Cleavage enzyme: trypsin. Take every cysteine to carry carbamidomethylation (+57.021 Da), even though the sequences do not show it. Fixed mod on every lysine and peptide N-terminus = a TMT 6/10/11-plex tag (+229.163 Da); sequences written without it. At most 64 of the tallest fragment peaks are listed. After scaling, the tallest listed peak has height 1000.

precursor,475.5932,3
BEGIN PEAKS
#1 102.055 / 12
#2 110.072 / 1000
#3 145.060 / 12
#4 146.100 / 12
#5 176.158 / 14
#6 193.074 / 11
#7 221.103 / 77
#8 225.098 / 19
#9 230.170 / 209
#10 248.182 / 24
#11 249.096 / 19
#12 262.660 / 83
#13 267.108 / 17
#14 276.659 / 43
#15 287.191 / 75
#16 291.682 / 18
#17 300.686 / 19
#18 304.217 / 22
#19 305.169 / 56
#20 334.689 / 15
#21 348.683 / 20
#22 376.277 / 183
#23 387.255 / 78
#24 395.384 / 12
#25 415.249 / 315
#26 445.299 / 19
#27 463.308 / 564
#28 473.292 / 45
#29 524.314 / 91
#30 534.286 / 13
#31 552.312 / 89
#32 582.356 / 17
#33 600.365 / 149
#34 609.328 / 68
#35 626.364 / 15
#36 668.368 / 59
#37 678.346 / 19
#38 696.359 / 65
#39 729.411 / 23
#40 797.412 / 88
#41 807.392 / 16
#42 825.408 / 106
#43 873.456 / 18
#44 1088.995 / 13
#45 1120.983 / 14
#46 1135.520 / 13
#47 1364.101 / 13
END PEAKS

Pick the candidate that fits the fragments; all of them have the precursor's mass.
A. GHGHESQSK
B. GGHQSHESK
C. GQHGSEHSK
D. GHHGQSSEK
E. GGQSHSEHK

Answer: C (GQHGSEHSK).

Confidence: 99%
Assigned peaks: {"110.072": "Imm-H", "463.308": "y2", "415.249": "b2", "230.170": "cleaved tag", "376.277": "y1", "600.365": "y3", "825.408": "b6", "524.314": "a3", "552.312": "b3", "797.412": "a6", "387.255": "a2", "287.191": "b1", "609.328": "b4", "696.359": "b5", "668.368": "a5", "305.169": "b4++", "276.659": "b3++", "729.411": "y4", "348.683": "b5++", "249.096": "internal-EH-H2O", "300.686": "y3++", "225.098": "internal-HS", "445.299": "y2-H2O", "678.346": "b5-H2O", "873.456": "y6", "291.682": "y3-H2O++", "582.356": "y3-H2O", "267.108": "internal-EH", "807.392": "b6-H2O", "145.060": "internal-GS", "102.055": "Imm-E"}